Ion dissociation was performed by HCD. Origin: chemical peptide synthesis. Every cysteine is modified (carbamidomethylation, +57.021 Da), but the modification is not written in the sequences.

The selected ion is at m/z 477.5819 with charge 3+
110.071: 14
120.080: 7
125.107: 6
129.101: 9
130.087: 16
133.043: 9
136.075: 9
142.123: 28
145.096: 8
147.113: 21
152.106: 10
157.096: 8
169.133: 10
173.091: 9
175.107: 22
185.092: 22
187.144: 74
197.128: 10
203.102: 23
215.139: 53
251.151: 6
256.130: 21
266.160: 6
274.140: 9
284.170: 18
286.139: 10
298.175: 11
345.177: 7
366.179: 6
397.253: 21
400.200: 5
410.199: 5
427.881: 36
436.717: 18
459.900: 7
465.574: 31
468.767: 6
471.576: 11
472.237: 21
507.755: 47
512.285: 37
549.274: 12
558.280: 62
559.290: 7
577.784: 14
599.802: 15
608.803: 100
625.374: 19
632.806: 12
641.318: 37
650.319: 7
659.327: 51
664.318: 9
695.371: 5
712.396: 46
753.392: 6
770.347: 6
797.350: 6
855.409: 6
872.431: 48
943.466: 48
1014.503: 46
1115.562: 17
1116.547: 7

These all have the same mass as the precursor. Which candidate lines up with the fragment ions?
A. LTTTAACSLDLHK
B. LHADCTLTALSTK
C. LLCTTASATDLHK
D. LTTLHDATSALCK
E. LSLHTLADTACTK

LTTTAACSLDLHK, choice A.

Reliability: 0.99
Fragment assignments: 147.113 -> y1 +K, 284.170 -> y2 +H, 397.253 -> y3 +L, 512.285 -> y4 +D, 712.396 -> y6 +SL, 872.431 -> y7 +C, 436.717 -> y7^2, 943.466 -> y8 +A, 472.237 -> y8^2, 1014.503 -> y9 +A, 507.755 -> y9^2, 558.280 -> y10^2 +T, 608.803 -> y11^2 +T, 659.327 -> y12^2 +T, 215.139 -> b2 +LT, 129.101 -> y1-H2O, 130.087 -> y1-NH3, 266.160 -> y2-H2O, 695.371 -> y6-NH3, 855.409 -> y7-NH3, 549.274 -> y10-H2O^2, 599.802 -> y11-H2O^2, 650.319 -> y12-H2O^2, 197.128 -> b2-H2O, 298.175 -> b3-H2O, 187.144 -> a2, 471.576 -> prec-H2O^3, 145.096 -> TA-CO internal, 173.091 -> TA internal, 175.107 -> TT-CO internal, 185.092 -> TT-H2O internal, 203.102 -> TT internal, 251.151 -> LH internal, 256.130 -> TTA-H2O internal, 274.140 -> TTA internal, 345.177 -> TTAA internal, 366.179 -> DLH internal, 110.071 -> Imm-H, 133.043 -> Imm-C(cam)